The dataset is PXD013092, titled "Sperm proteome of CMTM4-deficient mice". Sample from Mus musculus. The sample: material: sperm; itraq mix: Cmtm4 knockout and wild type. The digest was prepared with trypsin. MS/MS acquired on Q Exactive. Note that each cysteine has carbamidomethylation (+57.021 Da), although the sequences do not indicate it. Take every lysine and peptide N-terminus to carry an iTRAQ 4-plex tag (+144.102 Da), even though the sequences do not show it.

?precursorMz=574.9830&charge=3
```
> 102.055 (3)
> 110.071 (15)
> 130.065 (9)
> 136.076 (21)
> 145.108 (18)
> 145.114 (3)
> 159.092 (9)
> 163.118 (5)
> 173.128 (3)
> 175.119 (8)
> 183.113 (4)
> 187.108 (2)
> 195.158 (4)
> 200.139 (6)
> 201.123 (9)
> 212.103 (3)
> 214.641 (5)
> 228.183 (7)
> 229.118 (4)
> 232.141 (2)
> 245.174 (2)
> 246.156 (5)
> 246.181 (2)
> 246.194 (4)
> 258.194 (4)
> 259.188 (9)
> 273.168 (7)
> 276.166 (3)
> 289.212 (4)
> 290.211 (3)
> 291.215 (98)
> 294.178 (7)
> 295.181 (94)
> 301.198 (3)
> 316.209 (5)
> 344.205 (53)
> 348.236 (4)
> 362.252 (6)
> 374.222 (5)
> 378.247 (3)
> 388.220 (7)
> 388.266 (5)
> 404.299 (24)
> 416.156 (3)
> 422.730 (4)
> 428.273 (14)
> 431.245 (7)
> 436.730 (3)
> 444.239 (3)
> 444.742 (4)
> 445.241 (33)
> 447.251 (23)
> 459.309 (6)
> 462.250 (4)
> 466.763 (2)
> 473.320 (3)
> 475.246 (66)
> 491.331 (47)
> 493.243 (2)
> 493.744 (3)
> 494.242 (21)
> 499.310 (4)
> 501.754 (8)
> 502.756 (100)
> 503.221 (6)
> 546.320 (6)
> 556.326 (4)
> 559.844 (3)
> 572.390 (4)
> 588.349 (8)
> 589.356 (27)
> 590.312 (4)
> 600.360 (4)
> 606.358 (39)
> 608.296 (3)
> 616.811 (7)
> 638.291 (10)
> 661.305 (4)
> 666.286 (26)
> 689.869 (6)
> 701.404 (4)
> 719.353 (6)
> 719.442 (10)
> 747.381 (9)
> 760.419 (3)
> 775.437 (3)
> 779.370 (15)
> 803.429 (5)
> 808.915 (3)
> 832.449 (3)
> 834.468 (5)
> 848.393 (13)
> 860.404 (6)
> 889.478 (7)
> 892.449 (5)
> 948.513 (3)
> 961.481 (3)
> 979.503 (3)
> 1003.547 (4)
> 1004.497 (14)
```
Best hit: KGDWNDIDSIK
Match confidence: 99%
Modifications: only the fixed ones; Calculated monoisotopic mass: 1721.9314 Da; Precursor error: -2.4 ppm; Matched intensity: 53%; Bond coverage: 8 of 10; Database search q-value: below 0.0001; Source protein: Polypeptide N-acetylgalactosaminyltransferase 2 (Galnt2, Q6PB93); Protein positions: 41-51; Organism: Mus musculus; Neutral mass: 1721.927 Da; Order taken from the database: K1-D3
Peak identities: {"145.11": "cleaved tag", "159.09": "Imm-W", "173.13": "int. SI-28", "183.11": "int. SI-18", "201.12": "int. SI", "229.12": "int. DI", "291.22": "y1", "295.18": "b3^2", "388.22": "b4^2", "404.30": "y2", "416.16": "int. DWN", "436.73": "b5-17^2", "445.24": "b5^2", "473.32": "y3-18", "491.33": "y3", "494.24": "b6-17^2", "502.76": "b6^2", "588.35": "y4-18", "589.36": "b3", "606.36": "y4", "608.30": "b8-17^2", "616.81": "b8^2", "719.44": "y5", "775.44": "b4", "834.47": "y6", "889.48": "b5", "948.51": "y7", "1004.50": "b6"}